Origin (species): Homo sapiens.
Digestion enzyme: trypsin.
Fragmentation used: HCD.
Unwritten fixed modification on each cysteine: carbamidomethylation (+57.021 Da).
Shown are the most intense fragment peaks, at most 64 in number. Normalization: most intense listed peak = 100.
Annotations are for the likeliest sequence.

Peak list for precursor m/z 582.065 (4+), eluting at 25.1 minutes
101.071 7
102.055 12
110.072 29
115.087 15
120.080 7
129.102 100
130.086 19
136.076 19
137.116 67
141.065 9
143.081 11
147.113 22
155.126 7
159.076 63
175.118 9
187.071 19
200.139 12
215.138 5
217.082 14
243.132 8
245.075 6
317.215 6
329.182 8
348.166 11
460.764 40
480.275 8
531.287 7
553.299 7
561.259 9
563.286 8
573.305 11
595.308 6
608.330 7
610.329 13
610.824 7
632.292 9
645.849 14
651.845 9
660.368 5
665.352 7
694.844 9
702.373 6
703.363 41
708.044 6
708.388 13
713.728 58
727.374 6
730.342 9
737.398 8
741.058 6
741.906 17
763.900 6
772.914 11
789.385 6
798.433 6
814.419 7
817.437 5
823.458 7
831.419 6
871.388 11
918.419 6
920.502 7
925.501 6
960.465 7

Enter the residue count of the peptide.
20 amino acid residues.

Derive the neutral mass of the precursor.
Take the m/z, subtract 1.00728, multiply what remains by 4, and you get 2324.231 Da.

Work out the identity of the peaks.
[(147.113, "y1"), (317.215, "y3"), (480.275, "y4"), (608.330, "y5"), (823.458, "y7"), (920.502, "y8"), (460.764, "y8^2+"), (660.368, "y11^2+"), (741.906, "y12^2+"), (798.433, "y13^2+"), (713.728, "y18^3+"), (737.398, "y19^3+"), (553.299, "y19^4+"), (187.071, "b2"), (730.342, "b7"), (645.849, "b11^2+"), (703.363, "b12^2+"), (573.305, "b15^3+"), (129.102, "y1-H2O"), (130.086, "y1-NH3"), (651.845, "y11-NH3^2+"), (694.844, "b12-NH3^2+"), (159.076, "a2"), (215.138, "int TI"), (563.286, "int YKRD"), (101.071, "immonium Q"), (136.076, "immonium Y")]

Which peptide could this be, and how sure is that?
{"DAGQRTTIYKRDPSKQYGLK": "confident, 99%"}